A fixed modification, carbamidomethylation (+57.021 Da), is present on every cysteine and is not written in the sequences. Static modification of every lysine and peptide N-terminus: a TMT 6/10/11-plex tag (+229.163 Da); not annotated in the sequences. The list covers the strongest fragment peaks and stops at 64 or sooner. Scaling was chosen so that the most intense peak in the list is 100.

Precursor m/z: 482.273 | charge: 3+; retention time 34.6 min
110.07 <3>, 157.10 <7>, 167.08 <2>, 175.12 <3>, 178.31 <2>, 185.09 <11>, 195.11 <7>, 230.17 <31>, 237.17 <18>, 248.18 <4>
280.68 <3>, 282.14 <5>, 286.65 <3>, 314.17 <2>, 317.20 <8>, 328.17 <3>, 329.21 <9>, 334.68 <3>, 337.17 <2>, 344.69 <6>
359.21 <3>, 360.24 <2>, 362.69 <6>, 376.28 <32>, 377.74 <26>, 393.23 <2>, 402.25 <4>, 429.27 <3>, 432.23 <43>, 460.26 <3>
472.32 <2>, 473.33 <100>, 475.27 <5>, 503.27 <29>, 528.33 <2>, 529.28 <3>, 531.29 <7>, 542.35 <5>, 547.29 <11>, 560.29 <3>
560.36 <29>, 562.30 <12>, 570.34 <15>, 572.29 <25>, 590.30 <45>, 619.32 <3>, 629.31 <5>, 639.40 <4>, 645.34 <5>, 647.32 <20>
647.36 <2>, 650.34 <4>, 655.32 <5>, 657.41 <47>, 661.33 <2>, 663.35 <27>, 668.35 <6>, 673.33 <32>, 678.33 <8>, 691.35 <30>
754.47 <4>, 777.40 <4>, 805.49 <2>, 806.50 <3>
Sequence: SDASTPPSPK (high, 99%)
PTMs: only the fixed ones
Elemental formula: C57[13C]8H107N13[15N]2O21
Theoretical neutral mass: 1443.7975 Da
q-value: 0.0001
Taxon: Mus musculus
Residues the ladder does not order: none
Peak labels:
int(PS-CO): 157.10
int(PS-H2O): 167.08
int(PS): 185.09
int(PP): 195.11
tag ion: 230.17
y2++: 237.17
y3++: 280.68
int(PPS): 282.14
b1: 317.20
y4++: 329.21
y1: 376.28
y5++: 377.74
b2: 432.23
y2: 473.33
a3: 475.27
b3: 503.27
y3-H2O: 542.35
y3: 560.36
a4: 562.30
b4-H2O: 572.29
b4: 590.30
y4-H2O: 639.40
y4: 657.41
a5: 663.35
b5-H2O: 673.33
b5: 691.35
y5: 754.47

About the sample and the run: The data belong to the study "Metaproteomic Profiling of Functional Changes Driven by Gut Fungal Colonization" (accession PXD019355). Species of origin: Mus musculus. Experimental condition: material: jejunal tissue. Digestion protease: trypsin. Fragment spectra were generated by HCD and measured on Orbitrap Fusion Lumos.